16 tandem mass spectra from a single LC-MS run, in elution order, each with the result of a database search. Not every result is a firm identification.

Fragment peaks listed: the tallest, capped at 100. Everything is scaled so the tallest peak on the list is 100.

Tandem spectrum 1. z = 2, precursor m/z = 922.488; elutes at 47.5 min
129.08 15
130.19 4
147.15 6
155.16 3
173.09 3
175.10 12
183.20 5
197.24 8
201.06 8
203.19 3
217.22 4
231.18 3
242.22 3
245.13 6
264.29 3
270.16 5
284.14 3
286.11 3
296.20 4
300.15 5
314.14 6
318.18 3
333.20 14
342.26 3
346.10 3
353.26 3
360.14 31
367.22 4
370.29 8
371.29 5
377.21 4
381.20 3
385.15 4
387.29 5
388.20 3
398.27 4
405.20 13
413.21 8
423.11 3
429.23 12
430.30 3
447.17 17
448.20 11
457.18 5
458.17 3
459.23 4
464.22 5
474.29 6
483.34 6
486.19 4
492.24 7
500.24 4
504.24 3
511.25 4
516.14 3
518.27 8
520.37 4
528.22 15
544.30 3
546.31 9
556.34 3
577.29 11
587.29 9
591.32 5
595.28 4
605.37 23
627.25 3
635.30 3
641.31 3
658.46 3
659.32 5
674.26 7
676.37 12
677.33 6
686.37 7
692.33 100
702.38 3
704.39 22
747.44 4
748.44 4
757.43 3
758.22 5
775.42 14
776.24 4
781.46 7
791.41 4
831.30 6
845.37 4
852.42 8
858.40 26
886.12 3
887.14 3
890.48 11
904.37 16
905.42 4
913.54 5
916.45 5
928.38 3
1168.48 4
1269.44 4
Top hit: KIGVLTSGGDAPGM(+15.99)NAAIR
Confidence in the match: 0.90
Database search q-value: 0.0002
Ion assignments: y1 175.10; b2 242.22; y2-18 270.16; y3-17 342.26; a4 370.29; b4-17 381.20; b4 398.27; y4-17 413.21; a5 483.34; b5 511.25; y5 544.30; b13(2+) 577.29; b6-17 595.28; y7 748.44; y8 845.37; y18(2+) 858.40; y9 916.45; b10 928.38

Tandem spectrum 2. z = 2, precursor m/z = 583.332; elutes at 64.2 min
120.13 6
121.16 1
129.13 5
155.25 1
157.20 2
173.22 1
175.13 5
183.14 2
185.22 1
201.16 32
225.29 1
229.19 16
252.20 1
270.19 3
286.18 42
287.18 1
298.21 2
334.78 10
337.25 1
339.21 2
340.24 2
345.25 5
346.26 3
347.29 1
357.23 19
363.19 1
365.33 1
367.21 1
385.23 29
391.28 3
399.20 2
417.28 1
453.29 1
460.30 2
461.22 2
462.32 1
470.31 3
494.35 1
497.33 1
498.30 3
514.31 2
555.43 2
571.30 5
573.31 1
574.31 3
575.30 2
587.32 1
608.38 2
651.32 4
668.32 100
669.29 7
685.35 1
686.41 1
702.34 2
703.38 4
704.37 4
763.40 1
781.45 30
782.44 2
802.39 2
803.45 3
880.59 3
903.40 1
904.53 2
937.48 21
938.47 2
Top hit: DIGVIPGPLER
Confidence in the match: 0.99
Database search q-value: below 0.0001
Ion assignments: y1-18 157.20; y1 175.13; a2 201.16; b2 229.19; b3 286.18; y6(2+) 334.78; a4 357.23; b4 385.23; y7(2+) 391.28; y3-18 399.20; a5 470.31; b5 498.30; y4 514.31; y5 571.30; precursor-18(2+) 574.31; y6-17 651.32; y6 668.32; y6 M+1 669.29; y7 781.45; y7 M+1 782.44; y8 880.59; y9 937.48; y9 M+1 938.47

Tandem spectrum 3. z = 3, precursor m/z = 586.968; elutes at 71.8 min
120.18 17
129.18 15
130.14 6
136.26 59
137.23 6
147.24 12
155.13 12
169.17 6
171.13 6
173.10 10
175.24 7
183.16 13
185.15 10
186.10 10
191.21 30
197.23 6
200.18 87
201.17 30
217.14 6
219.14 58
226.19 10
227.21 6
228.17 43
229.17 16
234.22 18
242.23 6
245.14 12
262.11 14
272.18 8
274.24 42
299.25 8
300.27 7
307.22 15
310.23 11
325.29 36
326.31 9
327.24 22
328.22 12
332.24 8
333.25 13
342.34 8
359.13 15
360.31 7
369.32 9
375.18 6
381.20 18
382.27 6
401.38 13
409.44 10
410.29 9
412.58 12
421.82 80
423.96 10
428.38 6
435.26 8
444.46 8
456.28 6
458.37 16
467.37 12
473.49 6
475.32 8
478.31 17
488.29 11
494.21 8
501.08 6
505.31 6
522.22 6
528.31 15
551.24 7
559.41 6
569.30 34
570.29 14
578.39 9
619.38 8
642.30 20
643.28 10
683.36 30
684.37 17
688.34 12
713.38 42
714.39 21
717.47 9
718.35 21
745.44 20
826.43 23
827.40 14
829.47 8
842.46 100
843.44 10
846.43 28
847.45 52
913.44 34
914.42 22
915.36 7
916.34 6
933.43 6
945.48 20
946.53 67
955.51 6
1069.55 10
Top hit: KPVPM(+15.99)NYSLANFFSK
Confidence in the match: 0.99
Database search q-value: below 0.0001 | Species: Salmonella phage
Ion assignments: imm. F 120.18; imm. Y 136.26; y1 147.24; y3(2+) 191.21; y2-17 217.14; b2 226.19; y2 234.22; b3-18 307.22; b3 325.29; b6(2+) 342.34; y3 381.20; y3 M+1 382.27; b7(2+) 423.96; b8-18(2+) 458.37; b8(2+) 467.37; y4 528.31; b10(2+) 559.41; b5 569.30; b5 M+1 570.29; y5 642.30; y5 M+1 643.28; b6 683.36; b6 M+1 684.37; y6 713.38; y6 M+1 714.39; y7 826.43; y7 M+1 827.40; b7 846.43; y8 913.44; y8 M+1 914.42; b8 933.43

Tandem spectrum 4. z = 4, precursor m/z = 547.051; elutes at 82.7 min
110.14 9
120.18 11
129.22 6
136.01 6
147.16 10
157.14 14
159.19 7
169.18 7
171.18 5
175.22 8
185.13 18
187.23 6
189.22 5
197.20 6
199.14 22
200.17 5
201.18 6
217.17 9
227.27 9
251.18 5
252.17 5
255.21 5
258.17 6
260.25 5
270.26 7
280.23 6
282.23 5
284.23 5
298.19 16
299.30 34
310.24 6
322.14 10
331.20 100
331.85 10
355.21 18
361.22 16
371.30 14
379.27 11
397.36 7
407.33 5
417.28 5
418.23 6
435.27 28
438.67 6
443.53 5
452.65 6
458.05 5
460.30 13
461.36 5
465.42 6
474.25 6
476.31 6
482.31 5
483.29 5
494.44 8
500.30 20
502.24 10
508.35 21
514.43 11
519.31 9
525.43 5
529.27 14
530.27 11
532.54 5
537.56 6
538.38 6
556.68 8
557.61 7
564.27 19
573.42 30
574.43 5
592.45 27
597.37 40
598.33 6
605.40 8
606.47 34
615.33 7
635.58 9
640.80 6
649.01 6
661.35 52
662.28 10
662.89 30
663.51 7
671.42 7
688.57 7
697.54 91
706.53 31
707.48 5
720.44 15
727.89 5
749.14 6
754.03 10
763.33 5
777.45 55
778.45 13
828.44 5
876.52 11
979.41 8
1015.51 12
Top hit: IAIHLNDTHPVLSIPELM(+15.99)R
Confidence in the match: 0.99
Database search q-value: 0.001
Ion assignments: imm. H 110.14; a2 or y1-18 157.14; y1 175.22; b2 185.13; a3 270.26; b3-18 280.23; b3 298.19; y2 322.14; y5(2+) 331.20; b6(2+) 331.85; y3 or b4 435.27; b9(2+) 508.35; y4 564.27; b11-18(2+) 597.37; b11(2+) 606.47; y5 661.35; y5 M+1 662.28; b12(2+) 662.89; b13-18(2+) 697.54; b13(2+) 706.53; b7 777.45; b7 M+1 778.45; b9 1015.51

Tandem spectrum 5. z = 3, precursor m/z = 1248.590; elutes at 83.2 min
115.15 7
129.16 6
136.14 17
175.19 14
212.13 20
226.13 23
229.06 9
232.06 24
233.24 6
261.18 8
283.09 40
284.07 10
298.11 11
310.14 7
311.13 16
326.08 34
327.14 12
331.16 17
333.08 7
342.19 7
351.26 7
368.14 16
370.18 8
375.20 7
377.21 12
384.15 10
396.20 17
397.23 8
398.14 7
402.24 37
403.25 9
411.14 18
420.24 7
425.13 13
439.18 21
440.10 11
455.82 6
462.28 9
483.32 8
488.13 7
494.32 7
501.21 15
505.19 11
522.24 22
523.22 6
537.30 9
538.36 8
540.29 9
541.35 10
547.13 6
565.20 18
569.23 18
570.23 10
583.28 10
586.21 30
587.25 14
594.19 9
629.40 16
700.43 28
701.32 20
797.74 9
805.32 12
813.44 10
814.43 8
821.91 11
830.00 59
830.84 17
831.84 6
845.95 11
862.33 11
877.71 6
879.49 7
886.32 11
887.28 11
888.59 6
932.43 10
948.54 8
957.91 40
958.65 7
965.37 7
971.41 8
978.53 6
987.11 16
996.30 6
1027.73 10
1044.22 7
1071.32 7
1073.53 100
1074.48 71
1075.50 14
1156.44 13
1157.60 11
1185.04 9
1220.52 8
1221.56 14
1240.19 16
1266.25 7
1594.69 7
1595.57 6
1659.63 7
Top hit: YFNPVGAHPSGDM(+15.99)GEDPQGIPNNLM(+15.99)PYIAQVAVGR
Confidence in the match: 0.99
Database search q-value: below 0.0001
Ion assignments: imm. Y 136.14; y1 175.19; y2 232.06; a2 283.09; b2 311.13; y3 331.16; b7(2+) 375.20; y4-18 384.15; y4 402.24; y4 M+1 403.25; b3 425.13; y5-18 483.32; a4 494.32; y5 501.21; b4-17 505.19; b4 522.24; b4 M+1 523.22; y10(2+) 537.30; y6 629.40; y7 700.43; y8 813.44; y15(2+) 830.00; b16(2+) 845.95; b8 886.32; b18(2+) 957.91; b9-18 965.37; b19(2+) 987.11; y19(2+) 1027.73; y10 1073.53; y10 M+1 1074.48; y11 1220.52

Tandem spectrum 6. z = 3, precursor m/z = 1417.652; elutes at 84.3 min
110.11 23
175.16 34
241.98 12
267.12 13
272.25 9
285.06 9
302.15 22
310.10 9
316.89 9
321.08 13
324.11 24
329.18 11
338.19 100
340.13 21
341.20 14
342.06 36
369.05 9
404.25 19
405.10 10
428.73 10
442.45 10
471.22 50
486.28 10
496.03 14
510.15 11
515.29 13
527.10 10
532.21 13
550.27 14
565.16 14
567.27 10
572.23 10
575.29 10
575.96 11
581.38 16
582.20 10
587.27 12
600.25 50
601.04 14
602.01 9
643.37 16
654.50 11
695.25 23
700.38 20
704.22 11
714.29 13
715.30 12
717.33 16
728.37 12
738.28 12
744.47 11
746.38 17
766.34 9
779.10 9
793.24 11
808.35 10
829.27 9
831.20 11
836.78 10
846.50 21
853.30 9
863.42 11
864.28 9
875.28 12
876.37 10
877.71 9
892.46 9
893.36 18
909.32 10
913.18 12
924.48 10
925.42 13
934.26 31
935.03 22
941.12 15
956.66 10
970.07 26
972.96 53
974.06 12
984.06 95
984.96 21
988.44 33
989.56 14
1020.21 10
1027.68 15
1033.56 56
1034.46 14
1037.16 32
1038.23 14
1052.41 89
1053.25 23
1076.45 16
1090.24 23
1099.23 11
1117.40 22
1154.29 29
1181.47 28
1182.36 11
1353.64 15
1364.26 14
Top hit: GFHEEPQVLHYDADDGGVVLQPGM(+15.99)TFTIEPM(+15.99)LNAGDYR
Confidence in the match: 0.99
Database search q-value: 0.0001
Ion assignments: imm. H 110.11; y1 175.16; y2-17 321.08; b3-18 324.11; y2 338.19; b3 342.06; b4 471.22; y4 510.15; y5 581.38; b5 600.25; y6 695.25; y7 808.35; b8 or y16(2+) 924.48; b17(2+) 934.26; y17(2+) 972.96; b18(2+) 984.06; b19(2+) 1033.56; y18(2+) or b9 1037.16; y9 1052.41; y9 M+1 1053.25; b20(2+) 1090.24; b21(2+) 1154.29; y10 1181.47; y10 M+1 1182.36

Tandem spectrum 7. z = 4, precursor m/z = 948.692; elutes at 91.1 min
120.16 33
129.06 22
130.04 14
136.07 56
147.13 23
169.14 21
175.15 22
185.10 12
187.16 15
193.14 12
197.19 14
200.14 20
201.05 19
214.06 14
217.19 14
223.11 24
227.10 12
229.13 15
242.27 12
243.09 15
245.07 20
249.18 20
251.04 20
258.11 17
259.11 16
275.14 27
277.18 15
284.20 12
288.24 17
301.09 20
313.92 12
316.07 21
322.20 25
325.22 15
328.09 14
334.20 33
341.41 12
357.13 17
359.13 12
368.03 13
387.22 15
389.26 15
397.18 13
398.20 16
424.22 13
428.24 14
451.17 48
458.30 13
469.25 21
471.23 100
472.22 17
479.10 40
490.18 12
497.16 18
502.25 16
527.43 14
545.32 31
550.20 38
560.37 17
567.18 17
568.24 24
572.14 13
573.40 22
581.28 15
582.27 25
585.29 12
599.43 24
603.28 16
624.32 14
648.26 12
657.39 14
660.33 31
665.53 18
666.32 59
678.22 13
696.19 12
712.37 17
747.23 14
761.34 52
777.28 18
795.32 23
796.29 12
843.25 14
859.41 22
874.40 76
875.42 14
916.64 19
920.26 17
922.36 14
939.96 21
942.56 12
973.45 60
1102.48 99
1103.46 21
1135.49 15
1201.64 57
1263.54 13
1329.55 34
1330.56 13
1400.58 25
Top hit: YSMPVPMM(+15.99)NIINGGEHADNNVDIQEFM(+15.99)IQPVGAK
Confidence in the match: 0.35
Not ruled out: YSMPVPM(+15.99)MNIINGGEHADNNVDIQEFM(+15.99)IQPVGAK (prob. 0.30); YSM(+15.99)PVPMMNIINGGEHADNNVDIQEFM(+15.99)IQPVGAK (prob. 0.20)
Ion assignments (top candidate): imm. F 120.16; imm. Y 136.07; y1 147.13; y2-18 200.14; a2 223.11; b2 251.04; y3-17 258.11; y3 275.14; y5 471.23; y5 M+1 472.22; b4 479.10; y6-18 581.28; y6 599.43; y7 712.37; b14(2+) 761.34; y8 859.41; y10 1135.49; y11 1263.54; b24(2+) 1329.55

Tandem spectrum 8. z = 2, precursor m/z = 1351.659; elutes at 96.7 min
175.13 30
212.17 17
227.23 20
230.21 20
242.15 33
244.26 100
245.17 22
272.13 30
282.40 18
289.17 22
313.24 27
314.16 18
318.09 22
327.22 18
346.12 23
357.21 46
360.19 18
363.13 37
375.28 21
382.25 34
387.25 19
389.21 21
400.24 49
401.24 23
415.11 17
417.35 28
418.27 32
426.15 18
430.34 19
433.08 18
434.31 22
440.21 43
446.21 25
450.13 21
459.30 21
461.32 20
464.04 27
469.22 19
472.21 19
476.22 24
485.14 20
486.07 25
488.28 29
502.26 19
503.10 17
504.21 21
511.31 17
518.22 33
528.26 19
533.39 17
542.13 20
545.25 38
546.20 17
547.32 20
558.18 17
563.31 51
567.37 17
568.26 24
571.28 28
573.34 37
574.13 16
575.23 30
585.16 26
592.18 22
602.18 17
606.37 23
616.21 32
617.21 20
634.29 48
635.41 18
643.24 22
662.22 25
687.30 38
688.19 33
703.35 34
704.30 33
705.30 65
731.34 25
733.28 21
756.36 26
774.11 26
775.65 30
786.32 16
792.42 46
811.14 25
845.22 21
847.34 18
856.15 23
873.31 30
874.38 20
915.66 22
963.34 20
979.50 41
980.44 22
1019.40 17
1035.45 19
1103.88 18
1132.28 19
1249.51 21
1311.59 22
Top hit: SALQYAASVAGLM(+15.99)ITTEC(+57.02)M(+15.99)VTDLPK
Confidence in the match: 0.99
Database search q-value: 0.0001
Ion assignments: y2 or a3 244.26; b3 272.13; y3 357.21; b4-18 382.25; b4 400.24; y4 472.21; b5-18 545.25; b5 563.31; y5 573.34; a6 606.37; b6 634.29; b6 M+1 635.41; b7-18 687.30; b7 705.30; b8 792.42; y8 979.50; y8 M+1 980.44; b11 1019.40

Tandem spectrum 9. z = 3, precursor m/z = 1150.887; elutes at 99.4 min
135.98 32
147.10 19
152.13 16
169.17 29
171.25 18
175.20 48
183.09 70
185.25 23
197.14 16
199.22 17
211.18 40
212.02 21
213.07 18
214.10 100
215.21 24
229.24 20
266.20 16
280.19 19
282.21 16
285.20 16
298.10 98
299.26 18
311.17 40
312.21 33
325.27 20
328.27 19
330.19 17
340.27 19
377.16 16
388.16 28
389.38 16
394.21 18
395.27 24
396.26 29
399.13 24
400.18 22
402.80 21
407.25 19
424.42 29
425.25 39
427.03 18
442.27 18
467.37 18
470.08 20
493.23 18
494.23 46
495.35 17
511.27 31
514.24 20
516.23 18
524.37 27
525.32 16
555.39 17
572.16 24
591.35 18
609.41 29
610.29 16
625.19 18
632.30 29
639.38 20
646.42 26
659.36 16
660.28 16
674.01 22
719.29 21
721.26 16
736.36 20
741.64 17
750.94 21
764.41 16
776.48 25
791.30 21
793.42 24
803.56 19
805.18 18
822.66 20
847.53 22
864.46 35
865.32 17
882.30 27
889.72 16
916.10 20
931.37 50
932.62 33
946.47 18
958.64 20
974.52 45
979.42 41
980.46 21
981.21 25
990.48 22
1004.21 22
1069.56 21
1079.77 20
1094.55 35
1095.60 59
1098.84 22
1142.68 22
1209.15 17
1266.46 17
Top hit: VNPLSPVDLVIDHSVTVDHFGDDDAFEENVR
Confidence in the match: 0.90
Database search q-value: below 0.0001
Ion assignments: y1 175.20; b2 214.10; b3 311.17; y3 388.16; a4 396.26; b4-17 407.25; b5-18 493.23; b5-17 494.23; b5-17 M+1 495.35; b5 511.27; b6-17 591.35; y5 646.42; y6 793.42; y7 864.46; y7 M+1 865.32; y8 979.42; y8 M+1 980.46; y9 1094.55; y21(2+) 1209.15; y11 1266.46

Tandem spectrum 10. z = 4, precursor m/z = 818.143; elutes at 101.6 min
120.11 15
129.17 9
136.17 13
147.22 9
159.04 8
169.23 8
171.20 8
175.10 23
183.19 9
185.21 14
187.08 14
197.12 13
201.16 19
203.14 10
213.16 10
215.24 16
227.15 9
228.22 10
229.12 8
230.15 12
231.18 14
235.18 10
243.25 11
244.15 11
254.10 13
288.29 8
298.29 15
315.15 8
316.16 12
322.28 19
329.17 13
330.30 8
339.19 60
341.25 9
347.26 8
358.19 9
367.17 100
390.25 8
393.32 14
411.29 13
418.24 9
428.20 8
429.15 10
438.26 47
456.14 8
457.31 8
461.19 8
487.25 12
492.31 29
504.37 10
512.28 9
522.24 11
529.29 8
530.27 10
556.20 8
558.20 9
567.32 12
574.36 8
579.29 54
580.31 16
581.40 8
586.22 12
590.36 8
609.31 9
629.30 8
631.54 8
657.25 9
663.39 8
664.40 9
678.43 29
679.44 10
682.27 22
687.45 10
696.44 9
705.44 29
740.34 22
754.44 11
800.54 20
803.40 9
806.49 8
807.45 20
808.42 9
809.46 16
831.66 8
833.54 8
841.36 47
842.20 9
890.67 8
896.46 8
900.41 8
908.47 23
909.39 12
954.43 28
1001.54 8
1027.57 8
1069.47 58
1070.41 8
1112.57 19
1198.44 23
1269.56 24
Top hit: GDGEQVAGGETVANWDPHTMPVITEVSGFIR
Confidence in the match: 0.99
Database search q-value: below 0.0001
Ion assignments: imm. F 120.11; imm. W 159.04; y1 175.10; b3 230.15; y2 288.29; y3-17 418.24; b5 487.25; y4 492.31; a6 558.20; y5 579.29; y5 M+1 580.31; b6 586.22; y11(2+) 609.31; a7 629.30; b7 657.25; y6 678.43; y6 M+1 679.44; y7 807.45; y7 M+1 808.42; b17-18(2+) or y15-18(2+) 833.54; b10 900.41; y8 908.47; y8 M+1 909.39; b11 1001.54

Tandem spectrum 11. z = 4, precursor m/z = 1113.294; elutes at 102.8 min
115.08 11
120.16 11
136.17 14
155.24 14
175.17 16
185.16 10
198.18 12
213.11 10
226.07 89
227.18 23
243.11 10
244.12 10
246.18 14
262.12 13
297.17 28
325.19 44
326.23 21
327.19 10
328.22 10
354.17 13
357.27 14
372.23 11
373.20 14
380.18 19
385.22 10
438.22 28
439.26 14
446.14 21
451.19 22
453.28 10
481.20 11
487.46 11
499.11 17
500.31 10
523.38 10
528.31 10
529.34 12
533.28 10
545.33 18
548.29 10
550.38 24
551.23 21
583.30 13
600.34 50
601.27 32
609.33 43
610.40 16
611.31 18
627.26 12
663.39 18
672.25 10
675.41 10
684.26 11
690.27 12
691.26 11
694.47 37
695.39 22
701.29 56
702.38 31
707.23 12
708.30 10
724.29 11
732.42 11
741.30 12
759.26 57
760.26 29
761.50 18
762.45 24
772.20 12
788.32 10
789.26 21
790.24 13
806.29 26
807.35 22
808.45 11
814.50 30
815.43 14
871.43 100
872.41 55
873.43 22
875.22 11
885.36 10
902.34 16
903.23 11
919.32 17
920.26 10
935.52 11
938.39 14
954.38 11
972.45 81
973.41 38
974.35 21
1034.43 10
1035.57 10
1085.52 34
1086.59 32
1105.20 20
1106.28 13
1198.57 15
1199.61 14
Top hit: TDNDFNVIGEPEVFYC(+57.02)KPADDYLPQPGAVLITGITPQEAR
Confidence in the match: 0.90
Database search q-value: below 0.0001
Ion assignments: imm. F 120.16; imm. Y 136.17; y1 175.17; y2 246.18; b4 446.14; y5-17 583.30; y5 600.34; y6-17 684.26; y6 701.29; y6 M+1 702.38; b6 707.23; b7-18 788.32; b7 806.29; y7 814.50; y7 M+1 815.43; y8 871.43; y8 M+1 872.41; b8-17 902.34; b8-17 M+1 903.23; b8 919.32; b8 M+1 920.26; y9 972.45; y9 M+1 973.41; y10 1085.52; y11 1198.57; y11 M+1 1199.61

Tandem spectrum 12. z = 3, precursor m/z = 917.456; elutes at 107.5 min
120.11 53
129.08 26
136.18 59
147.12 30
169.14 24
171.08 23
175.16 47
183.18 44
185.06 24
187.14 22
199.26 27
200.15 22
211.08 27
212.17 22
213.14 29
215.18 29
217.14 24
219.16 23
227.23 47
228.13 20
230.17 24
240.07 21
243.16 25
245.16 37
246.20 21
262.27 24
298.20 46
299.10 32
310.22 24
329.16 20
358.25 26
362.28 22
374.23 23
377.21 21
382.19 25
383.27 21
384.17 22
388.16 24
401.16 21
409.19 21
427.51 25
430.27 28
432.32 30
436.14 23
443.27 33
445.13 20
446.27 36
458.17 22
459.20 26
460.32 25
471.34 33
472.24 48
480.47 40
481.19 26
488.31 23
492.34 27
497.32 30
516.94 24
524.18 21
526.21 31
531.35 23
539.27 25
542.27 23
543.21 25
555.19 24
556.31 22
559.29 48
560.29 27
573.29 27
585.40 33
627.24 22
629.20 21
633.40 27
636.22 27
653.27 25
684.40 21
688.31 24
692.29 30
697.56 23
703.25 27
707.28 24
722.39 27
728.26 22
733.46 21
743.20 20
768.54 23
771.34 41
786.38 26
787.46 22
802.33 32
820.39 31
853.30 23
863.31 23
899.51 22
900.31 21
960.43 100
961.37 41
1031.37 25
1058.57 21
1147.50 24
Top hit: VFGAALPEM(+15.99)FDAILLDAPC(+57.02)SGEGVVR
Confidence in the match: 0.90
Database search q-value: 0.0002
Ion assignments: imm. F 120.11; y1 175.16; a2 219.16; y4 430.27; y8(2+) 432.32; b5 446.27; y5-17 or b6-17 542.27; y5 or b6 559.29; y7 703.25; y8 863.31; y9 960.43; y9 M+1 961.37; y10 1031.37

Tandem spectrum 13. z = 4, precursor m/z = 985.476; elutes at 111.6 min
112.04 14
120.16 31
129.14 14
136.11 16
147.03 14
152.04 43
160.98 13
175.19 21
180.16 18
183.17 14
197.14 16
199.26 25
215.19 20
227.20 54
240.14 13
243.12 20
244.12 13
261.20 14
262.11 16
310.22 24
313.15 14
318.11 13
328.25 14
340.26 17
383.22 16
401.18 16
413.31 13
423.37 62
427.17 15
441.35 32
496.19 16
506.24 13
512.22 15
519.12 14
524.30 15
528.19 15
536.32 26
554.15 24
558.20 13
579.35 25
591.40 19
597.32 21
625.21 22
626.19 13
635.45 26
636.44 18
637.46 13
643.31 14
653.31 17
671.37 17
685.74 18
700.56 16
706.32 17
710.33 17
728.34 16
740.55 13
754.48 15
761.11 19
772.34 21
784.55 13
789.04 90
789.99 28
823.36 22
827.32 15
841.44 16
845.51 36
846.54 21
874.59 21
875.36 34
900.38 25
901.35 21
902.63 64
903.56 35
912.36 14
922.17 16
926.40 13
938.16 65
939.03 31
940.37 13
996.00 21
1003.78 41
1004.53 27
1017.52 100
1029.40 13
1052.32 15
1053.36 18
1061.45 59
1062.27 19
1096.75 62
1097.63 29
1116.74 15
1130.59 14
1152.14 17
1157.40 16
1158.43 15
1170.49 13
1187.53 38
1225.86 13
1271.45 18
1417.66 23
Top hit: LPLGDEFQEQLESNFADMANIGGRPGGAITAGC(+57.02)FLSR
Confidence in the match: 0.98
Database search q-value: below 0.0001
Ion assignments: imm. F 120.16; y1 175.19; a2 183.17; y2 262.11; b5 496.19; b6 625.21; b7 772.34; y16(2+) 789.04; y17(2+) 845.51; b8 900.38; y18(2+) 902.63; y19(2+) 938.16; y20(2+) 1003.78; b9 1029.40; y21(2+) 1061.45; y22(2+) 1096.75; b10 1157.40

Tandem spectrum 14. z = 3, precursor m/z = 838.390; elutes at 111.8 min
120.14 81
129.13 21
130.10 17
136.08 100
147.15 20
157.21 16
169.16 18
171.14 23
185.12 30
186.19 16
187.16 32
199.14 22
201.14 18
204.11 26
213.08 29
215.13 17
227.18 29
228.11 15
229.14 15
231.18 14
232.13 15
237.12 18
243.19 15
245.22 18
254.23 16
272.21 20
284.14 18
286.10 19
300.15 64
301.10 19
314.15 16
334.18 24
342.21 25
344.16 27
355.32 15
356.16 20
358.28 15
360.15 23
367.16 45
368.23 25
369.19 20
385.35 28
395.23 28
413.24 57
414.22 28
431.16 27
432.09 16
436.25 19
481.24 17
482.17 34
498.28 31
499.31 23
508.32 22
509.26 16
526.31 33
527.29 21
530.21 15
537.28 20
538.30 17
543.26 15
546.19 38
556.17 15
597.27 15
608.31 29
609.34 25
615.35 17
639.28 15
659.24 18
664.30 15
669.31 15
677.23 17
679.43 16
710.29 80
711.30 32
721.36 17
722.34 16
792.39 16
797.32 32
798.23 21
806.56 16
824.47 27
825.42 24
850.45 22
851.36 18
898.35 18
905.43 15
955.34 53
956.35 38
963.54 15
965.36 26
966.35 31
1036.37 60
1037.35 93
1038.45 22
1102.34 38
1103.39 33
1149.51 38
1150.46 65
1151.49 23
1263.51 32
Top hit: ETFADIGQTLATYFGTSPMDYGK
Confidence in the match: 0.99
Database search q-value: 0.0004
Ion assignments: imm. F 120.14; imm. Y 136.08; y1 147.15; y2 204.11; b2-18 213.08; b3-18 360.15; y3 367.16; b4-18 431.16; y4 482.17; b5-18 546.19; b6-18 659.24; b6 677.23; y6 710.29; y6 M+1 711.30; y7 797.32; y7 M+1 798.23; y8 898.35; y9 955.34; y9 M+1 956.35; y10 1102.34; y10 M+1 1103.39

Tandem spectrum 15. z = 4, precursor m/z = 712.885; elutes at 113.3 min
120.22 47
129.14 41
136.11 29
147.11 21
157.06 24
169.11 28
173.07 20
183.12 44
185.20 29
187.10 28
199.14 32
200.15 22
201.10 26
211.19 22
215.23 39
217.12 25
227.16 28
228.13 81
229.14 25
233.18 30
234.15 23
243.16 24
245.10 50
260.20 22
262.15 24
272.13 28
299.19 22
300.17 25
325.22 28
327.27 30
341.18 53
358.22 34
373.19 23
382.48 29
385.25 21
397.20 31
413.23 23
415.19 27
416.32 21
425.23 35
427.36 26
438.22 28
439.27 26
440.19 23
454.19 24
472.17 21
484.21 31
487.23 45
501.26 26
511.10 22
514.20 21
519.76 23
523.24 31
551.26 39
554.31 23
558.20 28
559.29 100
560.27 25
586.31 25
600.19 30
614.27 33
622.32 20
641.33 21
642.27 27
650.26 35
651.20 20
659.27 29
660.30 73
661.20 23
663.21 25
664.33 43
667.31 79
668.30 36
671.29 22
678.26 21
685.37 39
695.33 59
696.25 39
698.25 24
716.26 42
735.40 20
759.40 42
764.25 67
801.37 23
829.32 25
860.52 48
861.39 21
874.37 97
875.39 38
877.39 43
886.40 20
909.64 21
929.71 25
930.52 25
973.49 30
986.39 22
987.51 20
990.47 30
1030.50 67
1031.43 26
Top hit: LNVPENPIIPFIEGDGIGVDVTPAMLK
Confidence in the match: 0.99
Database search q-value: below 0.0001
Ion assignments: imm. F 120.22; y1 147.11; b2 228.13; y2-17 243.16; y2 260.20; a3 299.19; y3-18 373.19; y5 559.29; y5 M+1 560.27; y6-18 642.27; y6 660.30; y6 M+1 661.20; b6 667.31; b6 M+1 668.30; y7 759.40; b7 764.25; y8 874.37; y8 M+1 875.39; b8 877.39; y9 973.49; y19(2+) 986.39; b9 990.47; y10 1030.50; y10 M+1 1031.43

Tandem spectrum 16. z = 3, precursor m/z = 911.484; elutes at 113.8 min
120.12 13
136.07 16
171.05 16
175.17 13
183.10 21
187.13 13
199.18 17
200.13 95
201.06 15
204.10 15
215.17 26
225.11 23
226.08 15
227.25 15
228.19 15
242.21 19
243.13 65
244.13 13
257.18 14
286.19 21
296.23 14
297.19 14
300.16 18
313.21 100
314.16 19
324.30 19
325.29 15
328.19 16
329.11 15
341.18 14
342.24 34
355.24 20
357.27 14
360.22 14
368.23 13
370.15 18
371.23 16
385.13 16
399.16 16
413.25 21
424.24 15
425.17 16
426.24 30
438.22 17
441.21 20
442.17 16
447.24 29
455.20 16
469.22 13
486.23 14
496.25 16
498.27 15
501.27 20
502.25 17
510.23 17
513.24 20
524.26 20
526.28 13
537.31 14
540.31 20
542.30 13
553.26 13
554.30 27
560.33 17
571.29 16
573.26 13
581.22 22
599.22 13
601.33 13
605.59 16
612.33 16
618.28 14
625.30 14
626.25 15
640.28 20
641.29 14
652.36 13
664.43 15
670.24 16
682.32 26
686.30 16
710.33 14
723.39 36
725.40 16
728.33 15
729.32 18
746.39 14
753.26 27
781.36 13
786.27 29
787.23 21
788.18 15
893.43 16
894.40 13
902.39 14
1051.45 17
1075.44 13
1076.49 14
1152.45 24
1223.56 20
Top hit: IARDAGYTAVISADSMNIASVIPLQR
Confidence in the match: 0.90
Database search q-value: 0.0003
Ion assignments: imm. Y 136.07; y1 175.17; a3 313.21; b3 341.18; b4-18 438.22; y4 513.24; y5 626.25; y6 725.40; b15(2+) 746.39; b9-17 902.39

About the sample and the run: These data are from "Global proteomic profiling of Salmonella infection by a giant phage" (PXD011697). Sample source (organism): Salmonella phage SPN3US. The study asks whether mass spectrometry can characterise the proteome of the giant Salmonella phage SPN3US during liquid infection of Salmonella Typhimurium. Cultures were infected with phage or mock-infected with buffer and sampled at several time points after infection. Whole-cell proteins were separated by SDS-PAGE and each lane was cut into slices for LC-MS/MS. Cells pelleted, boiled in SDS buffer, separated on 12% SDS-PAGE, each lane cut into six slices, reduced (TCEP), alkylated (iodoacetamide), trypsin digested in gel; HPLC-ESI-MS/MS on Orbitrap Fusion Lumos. Experimental condition: material: cells; medium: M9CA medium with glucose. Peptides were produced with trypsin as the protease. The measurements were made on Orbitrap Fusion Lumos. Fragment m/z values are accurate only to about 0.5.